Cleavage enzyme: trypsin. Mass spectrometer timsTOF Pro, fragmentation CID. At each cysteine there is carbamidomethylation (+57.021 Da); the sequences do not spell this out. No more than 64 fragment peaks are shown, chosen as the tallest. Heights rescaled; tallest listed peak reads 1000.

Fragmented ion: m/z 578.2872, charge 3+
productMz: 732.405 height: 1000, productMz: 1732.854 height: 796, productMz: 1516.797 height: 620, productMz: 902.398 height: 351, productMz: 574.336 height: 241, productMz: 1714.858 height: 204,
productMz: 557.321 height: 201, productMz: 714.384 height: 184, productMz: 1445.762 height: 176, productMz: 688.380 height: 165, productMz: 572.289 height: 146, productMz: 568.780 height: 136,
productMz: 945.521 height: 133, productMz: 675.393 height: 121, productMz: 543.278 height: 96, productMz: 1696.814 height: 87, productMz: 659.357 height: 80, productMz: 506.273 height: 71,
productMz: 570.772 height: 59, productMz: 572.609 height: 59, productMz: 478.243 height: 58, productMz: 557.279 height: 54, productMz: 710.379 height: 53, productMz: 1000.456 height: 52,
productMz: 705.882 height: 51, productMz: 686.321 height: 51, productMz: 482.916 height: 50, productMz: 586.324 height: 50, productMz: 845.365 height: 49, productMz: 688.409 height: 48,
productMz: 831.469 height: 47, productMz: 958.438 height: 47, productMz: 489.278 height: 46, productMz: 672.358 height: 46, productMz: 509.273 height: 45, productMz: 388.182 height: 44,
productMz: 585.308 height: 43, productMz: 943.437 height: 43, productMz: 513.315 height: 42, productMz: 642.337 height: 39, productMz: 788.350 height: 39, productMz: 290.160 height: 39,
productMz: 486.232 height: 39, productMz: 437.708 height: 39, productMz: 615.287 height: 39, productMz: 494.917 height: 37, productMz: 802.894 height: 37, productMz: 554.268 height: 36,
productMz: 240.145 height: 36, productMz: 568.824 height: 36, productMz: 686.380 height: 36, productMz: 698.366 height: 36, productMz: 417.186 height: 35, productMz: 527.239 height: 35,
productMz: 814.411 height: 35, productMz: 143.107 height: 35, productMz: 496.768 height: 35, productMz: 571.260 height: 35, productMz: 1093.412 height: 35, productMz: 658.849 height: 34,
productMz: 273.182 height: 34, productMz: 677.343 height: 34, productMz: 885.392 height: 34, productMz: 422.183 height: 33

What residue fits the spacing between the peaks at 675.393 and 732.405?
The spacing comes out at 57.012. That corresponds to glycine (G), residue mass 57.021.

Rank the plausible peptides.
SEAEKNEGGVGTGNQKK
Confidence: 0.99

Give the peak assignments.
527.239 = b5-H2O | 571.260 = b12-H2O 2+ | 572.289 = prec-H2O 3+ | 572.609 = prec-NH3 3+ | 574.336 = y5 | 658.849 = y13 2+ | 675.393 = y6 | 714.384 = y7-H2O | 732.405 = y7 | 788.350 = b7 | 814.411 = y16-H2O 2+ | 831.469 = y8 | 845.365 = b8 | 902.398 = b9 | 945.521 = y10 | 1445.762 = y14 | 1516.797 = y15 | 1732.854 = prec